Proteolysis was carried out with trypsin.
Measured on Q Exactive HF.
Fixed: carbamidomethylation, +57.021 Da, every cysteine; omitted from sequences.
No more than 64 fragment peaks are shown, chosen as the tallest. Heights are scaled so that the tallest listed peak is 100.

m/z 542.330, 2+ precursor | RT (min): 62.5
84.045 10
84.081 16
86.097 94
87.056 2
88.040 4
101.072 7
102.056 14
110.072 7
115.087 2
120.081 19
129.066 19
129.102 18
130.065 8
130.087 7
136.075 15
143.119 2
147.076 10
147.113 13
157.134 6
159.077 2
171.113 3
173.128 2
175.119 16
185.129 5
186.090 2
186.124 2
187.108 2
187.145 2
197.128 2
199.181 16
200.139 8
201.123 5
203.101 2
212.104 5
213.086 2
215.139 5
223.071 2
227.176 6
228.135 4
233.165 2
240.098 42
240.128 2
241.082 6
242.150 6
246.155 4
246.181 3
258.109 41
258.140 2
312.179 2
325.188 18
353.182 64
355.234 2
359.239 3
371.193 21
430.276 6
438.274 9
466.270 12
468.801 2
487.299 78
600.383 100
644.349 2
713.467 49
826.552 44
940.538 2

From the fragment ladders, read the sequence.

The precursor at m/z 542.330, charge 2+, has a neutral mass of 1082.645 Da.

y series, C-terminal residue first, counted from water plus a proton (19.018):
y1 175.119: +156.101 = R
y2 246.155: +71.036 = A
y3 359.239: +113.084 = L/I
y4 430.276: +71.037 = A
y5 487.299: +57.023 = G
y6 600.383: +113.084 = L/I
y7 713.467: +113.084 = L/I
y8 826.552: +113.085 = L/I
Intact peptide (MH+) less the final y ion: 257.10 = a gap (could be A + W, or C(+57.02) + P, or E + Q, in either order)

We read the b series from the N-terminus, starting from a proton (1.007):
b2 258.109: +257.102 = a gap (could be A + W, or C(+57.02) + P, or E + Q, in either order)
b3 371.193: +113.084 = L/I

Partial sequence: [257.102 Da]LLLGALAR. L = Leu or Ile.

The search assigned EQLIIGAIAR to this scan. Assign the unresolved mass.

The gap of 257.102 is EQ, calculated 257.101.
Its calculated mass is 1082.645 Da, and the precursor gives 1082.645.

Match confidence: firm, 99%
Interpreted peaks: 600.383 (y6), 86.097 (immonium L/I), 487.299 (y5), 353.182 (b3-H2O), 713.467 (y7), 826.552 (y8), 240.098 (b2-H2O), 258.109 (b2), 371.193 (b3), 129.066 (int(GA)), 175.119 (y1), 199.181 (int(LI-CO)), 102.056 (a1), 466.270 (b4-H2O), 84.045 (immonium E-H2O), 101.072 (immonium Q), 227.176 (int(LI)), 241.082 (b2-NH3), 157.134 (int(AI-CO)), 430.276 (y4), 242.150 (int(QL)), 185.129 (int(AI)), 246.155 (y2), 359.239 (y3), 171.113 (int(IG)), 355.234 (int(QLI)), 143.119 (int(IG-CO))